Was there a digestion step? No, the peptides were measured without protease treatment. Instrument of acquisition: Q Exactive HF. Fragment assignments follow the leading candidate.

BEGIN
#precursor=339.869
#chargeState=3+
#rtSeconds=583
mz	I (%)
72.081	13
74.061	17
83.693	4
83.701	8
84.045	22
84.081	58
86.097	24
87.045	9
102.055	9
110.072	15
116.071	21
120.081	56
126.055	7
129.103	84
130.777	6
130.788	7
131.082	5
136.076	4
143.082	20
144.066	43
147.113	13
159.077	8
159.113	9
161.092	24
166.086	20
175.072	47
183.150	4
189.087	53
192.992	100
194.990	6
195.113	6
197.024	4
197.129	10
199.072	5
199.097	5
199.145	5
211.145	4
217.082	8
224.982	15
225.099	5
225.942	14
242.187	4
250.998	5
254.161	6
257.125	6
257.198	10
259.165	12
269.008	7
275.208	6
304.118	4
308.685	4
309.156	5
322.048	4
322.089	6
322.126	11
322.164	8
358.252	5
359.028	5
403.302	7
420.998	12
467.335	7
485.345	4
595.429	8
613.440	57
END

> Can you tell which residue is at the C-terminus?
Lysine, i.e. K.

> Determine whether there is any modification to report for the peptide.
Nope.

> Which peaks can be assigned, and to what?
y1 +K = 147.113 | y1^2+ = 74.061 | y2 +K = 275.208 | y3 +K = 403.302 | y5 +PL = 613.440 | b2 +DT = 217.082 | b3 +S = 304.118 | y1-H2O = 129.103 | y2-H2O = 257.198 | b2-H2O = 199.072 | a2 = 189.087 | imm(K-NH3) = 84.081 | imm(L/I) = 86.097

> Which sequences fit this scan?
1. DTSTPLKKK (confidence 0.99)

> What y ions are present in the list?
y1, y2, y3 and y5.